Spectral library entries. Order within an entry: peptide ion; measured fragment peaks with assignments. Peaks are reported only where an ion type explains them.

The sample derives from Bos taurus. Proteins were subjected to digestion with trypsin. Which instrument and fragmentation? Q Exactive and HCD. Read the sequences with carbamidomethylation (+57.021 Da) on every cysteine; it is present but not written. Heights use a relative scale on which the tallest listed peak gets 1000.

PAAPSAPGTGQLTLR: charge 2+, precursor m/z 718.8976
141.10 88 = a2
167.08 36 = internal PS-H2O
169.10 421 = b2
175.12 61 = y1
185.09 35 = internal PS
238.12 122 = internal APS-H2O
240.13 502 = b3
256.13 80 = internal APS
327.17 66 = internal AAPS
389.25 48 = y3
424.22 35 = b5
467.26 53 = a6
471.77 149 = y9^2
477.25 121 = b6-H2O
495.26 134 = b6
507.29 78 = y10^2
599.33 417 = y12^2
634.85 140 = y13^2
845.48 51 = y8
942.54 1000 = y9
1013.57 105 = y10
1100.61 127 = y11
1197.66 666 = y12
1268.69 67 = y13
Conf.: 0.99

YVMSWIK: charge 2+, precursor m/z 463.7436
147.11 330 = y1
159.09 211 = immonium W
235.14 1000 = a2
242.18 76 = y2-H2O
260.20 334 = y2
263.14 147 = b2
446.28 69 = y3
481.22 64 = b4
533.31 193 = y4
664.35 865 = y5
763.42 218 = y6
Conf.: 0.99

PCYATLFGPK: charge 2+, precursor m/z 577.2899
147.11 211 = y1
230.10 433 = a2
244.17 152 = y2
258.09 565 = b2
301.19 221 = y3
421.15 88 = b3
448.26 169 = y4
528.76 56 = y9^2
561.34 74 = y5
662.39 183 = y6
733.43 436 = y7
896.49 1000 = y8
1056.52 696 = y9
Conf.: 0.99